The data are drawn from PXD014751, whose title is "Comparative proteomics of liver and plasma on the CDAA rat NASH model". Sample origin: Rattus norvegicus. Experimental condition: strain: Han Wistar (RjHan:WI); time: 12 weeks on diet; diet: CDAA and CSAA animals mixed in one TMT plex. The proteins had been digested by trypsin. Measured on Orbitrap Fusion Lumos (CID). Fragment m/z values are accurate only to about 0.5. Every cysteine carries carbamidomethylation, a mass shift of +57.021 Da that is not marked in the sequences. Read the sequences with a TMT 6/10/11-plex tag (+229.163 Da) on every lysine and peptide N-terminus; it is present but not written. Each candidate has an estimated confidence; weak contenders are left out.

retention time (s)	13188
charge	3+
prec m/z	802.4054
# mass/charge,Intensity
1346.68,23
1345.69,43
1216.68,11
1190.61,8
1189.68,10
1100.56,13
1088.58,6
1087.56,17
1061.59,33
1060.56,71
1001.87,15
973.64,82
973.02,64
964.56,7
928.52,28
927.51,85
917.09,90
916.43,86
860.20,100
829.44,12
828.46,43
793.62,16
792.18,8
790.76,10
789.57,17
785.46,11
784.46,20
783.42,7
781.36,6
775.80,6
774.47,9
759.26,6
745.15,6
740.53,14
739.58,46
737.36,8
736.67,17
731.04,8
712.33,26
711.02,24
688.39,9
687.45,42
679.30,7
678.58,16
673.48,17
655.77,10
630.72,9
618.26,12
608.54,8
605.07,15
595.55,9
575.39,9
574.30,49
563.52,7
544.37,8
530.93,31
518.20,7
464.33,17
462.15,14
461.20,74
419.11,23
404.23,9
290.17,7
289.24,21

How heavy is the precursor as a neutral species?
2404.194 Da, obtained as 3 × (m/z − 1.00728).

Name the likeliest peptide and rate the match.
#1 CIDPIVCEEPYLLIGDNR, probability 0.99

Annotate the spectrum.
ion	m/z
b12^2	860.20
b13^2	916.43
b6	927.51
y4	461.20
y9	1060.56
b14^2	973.02
y5	574.30
y12^2	739.58
b9	1345.69
b5	828.46
y6	687.45
y9 M+1	1061.59
y9^2	530.93
b6 M+1	928.52
b9 M+1	1346.68
y2	289.24
b6^2	464.33
b9^2	673.48
y13^2	789.57
b7	1087.56
b15^2	1001.87
y4 M+1	462.15
b5 M+1	829.44
b3	618.26
b8	1216.68
y10	1189.68
y6 M+1	688.39
y10^2	595.55
y5 M+1	575.39
y3	404.23
y10 M+1	1190.61
y12-18^2	731.04
b7^2	544.37
y7-17	783.42
b7 M+1	1088.58

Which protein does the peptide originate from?
Fibulin-5 (Fbln5, Q9WVH8), residues 314 to 331.

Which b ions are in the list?
b3, b5, b6, b7, b8, b9, b12, b13, b14 and b15.

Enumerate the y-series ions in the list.
y2, y3, y4, y5, y6, y9, y10, y12 and y13.

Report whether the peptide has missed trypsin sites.
There are none.